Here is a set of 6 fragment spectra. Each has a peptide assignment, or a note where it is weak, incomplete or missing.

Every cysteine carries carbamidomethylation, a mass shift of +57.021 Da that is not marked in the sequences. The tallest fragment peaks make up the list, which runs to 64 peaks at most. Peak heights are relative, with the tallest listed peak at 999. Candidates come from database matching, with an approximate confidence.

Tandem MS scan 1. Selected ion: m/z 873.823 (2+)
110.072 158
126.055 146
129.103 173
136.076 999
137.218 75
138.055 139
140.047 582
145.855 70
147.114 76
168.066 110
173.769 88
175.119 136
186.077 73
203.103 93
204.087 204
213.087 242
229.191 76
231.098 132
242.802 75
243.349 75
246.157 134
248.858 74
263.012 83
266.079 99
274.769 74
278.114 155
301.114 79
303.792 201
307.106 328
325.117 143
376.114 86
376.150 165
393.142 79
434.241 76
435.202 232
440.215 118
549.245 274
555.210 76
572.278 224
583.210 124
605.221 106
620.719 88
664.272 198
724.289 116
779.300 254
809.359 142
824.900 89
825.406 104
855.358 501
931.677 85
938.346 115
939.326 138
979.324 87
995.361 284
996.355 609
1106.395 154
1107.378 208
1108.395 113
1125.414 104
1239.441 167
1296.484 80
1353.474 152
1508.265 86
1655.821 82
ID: ETYNDQGCN[Deamidated]DNCQK
Est. probability: 0.98
Elemental formula: C66H99N21O31S2 | Bond coverage: 10 of 13
Ion assignments: 136.076 (immonium Y); 996.355 (y8); 549.245 (y4); 779.300 (y6); 213.087 (b2-H2O); 435.202 (y3); 1107.378 (y9-NH3); 664.272 (y5); 129.103 (y1-H2O); 1239.441 (y10); 376.150 (b3-H2O); 278.114 (int. YN); 1106.395 (y9-H2O); 1353.474 (y11); 939.326 (y7); 231.098 (b2); 605.221 (b5-H2O); 203.103 (a2); 979.324 (y8-NH3); 301.114 (int. DQG); 393.142 (int. YND); 147.114 (y1)

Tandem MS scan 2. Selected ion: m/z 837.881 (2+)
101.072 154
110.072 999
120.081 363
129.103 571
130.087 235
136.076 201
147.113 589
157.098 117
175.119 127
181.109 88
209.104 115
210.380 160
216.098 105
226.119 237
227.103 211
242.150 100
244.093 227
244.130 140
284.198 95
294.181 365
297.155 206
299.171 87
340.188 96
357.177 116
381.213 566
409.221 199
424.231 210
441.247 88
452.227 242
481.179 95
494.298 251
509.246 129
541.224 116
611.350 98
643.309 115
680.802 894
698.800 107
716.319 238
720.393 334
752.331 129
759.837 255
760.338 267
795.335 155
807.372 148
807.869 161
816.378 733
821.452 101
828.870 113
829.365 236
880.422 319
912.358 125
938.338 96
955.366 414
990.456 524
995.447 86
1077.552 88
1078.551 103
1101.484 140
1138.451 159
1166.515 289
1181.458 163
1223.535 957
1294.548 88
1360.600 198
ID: [Carbamyl]-LSAHGGNDCPELSFK
Est. probability: 0.80
Could also be: none of these, 0.20
Ion assignments: 110.072 (immonium H); 1223.535 (y11); 680.802 (y12²⁺); 147.113 (y1); 129.103 (a1); 381.213 (y3); 955.366 (b9); 294.181 (y2); 120.081 (immonium F); 720.393 (y6); 880.422 (y7); 1166.515 (y10); 760.338 (y14²⁺ iso1); 759.837 (y14²⁺); 494.298 (y4); 452.227 (b4); 716.319 (y13²⁺); 226.119 (b2-H2O); 829.365 (precursor-NH3²⁺); 130.087 (y1-NH3); 227.103 (int. PE); 424.231 (a4); 297.155 (b3-H2O); 1360.600 (y12); 1181.458 (b11); 795.335 (b8); 244.130 (b2); 509.246 (b5); 157.098 (b1); 209.104 (int. AH); 828.870 (precursor-H2O²⁺); 340.188 (int. PEL); 938.338 (b9-NH3); 181.109 (int. AH-CO); 1294.548 (b12); 995.447 (y8)

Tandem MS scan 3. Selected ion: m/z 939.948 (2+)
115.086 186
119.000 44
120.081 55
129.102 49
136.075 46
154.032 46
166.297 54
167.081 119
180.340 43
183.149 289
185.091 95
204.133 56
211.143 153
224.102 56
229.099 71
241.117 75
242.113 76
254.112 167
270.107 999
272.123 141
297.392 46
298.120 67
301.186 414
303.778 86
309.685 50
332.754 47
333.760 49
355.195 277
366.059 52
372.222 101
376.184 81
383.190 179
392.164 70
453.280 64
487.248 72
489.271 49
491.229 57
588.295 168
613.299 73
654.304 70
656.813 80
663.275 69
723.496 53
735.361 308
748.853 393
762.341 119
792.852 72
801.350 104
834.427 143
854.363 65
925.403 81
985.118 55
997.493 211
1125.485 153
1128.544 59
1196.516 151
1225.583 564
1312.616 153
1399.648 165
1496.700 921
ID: GN[Deamidated]PLPSSPMYVFTDAPGK
Est. probability: 0.95
Elemental formula: C85H127N19O27S | Bond coverage: 13 of 17
Ion assignments: 270.107 (b3); 1496.700 (y14); 1225.583 (y11); 301.186 (y3); 748.853 (y14²⁺); 735.361 (y7); 183.149 (int. PL-CO); 355.195 (y4-NH3); 997.493 (y9); 383.190 (b4); 588.295 (y6); 254.112 (int. PSS-H2O); 1399.648 (y13); 1312.616 (y12); 211.143 (int. PL); 834.427 (y8); 272.123 (int. PSS); 167.081 (int. PS-H2O); 372.222 (y4); 185.091 (int. PS); 656.813 (y12²⁺); 242.113 (a3); 613.299 (y11²⁺); 487.248 (y5); 229.099 (int. PM); 392.164 (int. PMY); 654.304 (b7); 663.275 (int. PSSPMY); 491.229 (int. PMYV); 204.133 (y2); 120.081 (immonium F); 129.102 (y1-H2O); 136.075 (immonium Y)

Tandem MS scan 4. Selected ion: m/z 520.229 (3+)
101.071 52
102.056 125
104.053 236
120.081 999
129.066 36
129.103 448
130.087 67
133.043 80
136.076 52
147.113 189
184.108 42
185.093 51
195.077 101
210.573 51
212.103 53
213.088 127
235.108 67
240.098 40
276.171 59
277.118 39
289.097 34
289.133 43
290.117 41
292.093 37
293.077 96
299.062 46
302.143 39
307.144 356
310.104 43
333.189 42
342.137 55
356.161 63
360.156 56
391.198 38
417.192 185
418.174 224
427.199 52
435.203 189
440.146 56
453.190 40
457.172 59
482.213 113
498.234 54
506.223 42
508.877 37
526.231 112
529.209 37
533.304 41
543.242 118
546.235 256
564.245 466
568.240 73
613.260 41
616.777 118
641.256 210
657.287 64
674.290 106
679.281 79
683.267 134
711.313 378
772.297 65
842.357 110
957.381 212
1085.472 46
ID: NPDFKDMFEQCK
Est. probability: 0.99
Elemental formula: C67H99N17O22S2 | Bond coverage: 11 of 11
Ion assignments: 120.081 (immonium F); 564.245 (y4); 129.103 (y1-H2O); 711.313 (y5); 307.144 (y2); 546.235 (y4-H2O); 104.053 (immonium M); 418.174 (y3-NH3); 957.381 (y7); 435.203 (y3); 147.113 (y1); 417.192 (y3-H2O); 213.088 (int. PD); 102.056 (immonium E); 543.242 (y8²⁺); 616.777 (y9²⁺); 482.213 (y11³⁺); 842.357 (y6); 674.290 (y10²⁺); 195.077 (b2-NH3); 133.043 (immonium C(cam)); 130.087 (y1-NH3); 356.161 (y5²⁺); 276.171 (int. FK); 457.172 (b4-NH3); 360.156 (int. PDF); 212.103 (b2); 101.071 (immonium Q); 185.093 (int. PD-CO); 1085.472 (y8); 310.104 (b3-NH3); 289.133 (y2-H2O); 184.108 (a2); 506.223 (int. DFKD); 290.117 (y2-NH3); 277.118 (int. FE); 391.198 (int. DFK); 289.097 (int. QC)

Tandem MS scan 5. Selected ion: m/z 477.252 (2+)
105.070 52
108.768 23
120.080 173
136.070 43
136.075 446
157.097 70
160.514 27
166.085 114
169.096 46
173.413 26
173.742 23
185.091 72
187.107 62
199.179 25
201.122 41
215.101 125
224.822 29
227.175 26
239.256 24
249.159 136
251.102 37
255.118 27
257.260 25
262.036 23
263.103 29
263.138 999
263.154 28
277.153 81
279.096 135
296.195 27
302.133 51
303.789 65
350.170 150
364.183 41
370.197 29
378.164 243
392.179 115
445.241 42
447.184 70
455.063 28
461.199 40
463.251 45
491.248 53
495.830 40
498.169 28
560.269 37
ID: VDYILSPF
Est. probability: 0.99
Elemental formula: C47H68N8O13 | Bond coverage: 6 of 7
Ion assignments: 263.138 (y2); 136.075 (immonium Y); 378.164 (b3); 120.080 (immonium F); 350.170 (y3); 249.159 (int. YI-CO); 279.096 (int. DY); 215.101 (b2); 392.179 (int. DYI); 166.085 (y1); 277.153 (int. YI); 185.091 (int. SP); 157.097 (int. SP-CO); 187.107 (a2); 491.248 (b4); 463.251 (y4); 445.241 (y4-H2O); 201.122 (int. LS); 251.102 (int. DY-CO); 227.175 (int. IL); 199.179 (int. IL-CO)

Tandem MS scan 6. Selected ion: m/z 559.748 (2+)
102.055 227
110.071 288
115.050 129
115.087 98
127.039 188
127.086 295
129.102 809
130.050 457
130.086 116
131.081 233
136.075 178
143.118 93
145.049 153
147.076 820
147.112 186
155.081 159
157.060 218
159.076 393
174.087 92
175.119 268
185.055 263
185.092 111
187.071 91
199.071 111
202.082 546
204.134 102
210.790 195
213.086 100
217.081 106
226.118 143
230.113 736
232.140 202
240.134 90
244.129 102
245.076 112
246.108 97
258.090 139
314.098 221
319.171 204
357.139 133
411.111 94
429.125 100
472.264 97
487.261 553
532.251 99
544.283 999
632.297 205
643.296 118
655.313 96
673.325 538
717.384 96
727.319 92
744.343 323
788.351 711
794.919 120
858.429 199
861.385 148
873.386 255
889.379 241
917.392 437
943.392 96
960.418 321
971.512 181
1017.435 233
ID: TGSETRPCPN
Est. probability: 0.99
Elemental formula: C43H71N15O18S | Bond coverage: 7 of 9
Ion assignments: 230.113 (y2); 159.076 (b2); 744.343 (y6); 960.418 (y8); 873.386 (y7); 889.379 (b8); 131.081 (a2); 1017.435 (y9); 102.055 (immonium E); 632.297 (b6); 861.385 (a8); 357.139 (b4-H2O); 115.050 (y1-H2O); 643.296 (y5); 213.086 (y2-NH3); 246.108 (b3); 943.392 (y8-NH3); 727.319 (y6-NH3)

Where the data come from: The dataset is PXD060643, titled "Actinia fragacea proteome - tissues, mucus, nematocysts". The origin of the sample is Actinia fragacea. Protease: trypsin. The peptide ions were fragmented by HCD; the mass spectrometer was Q Exactive HF.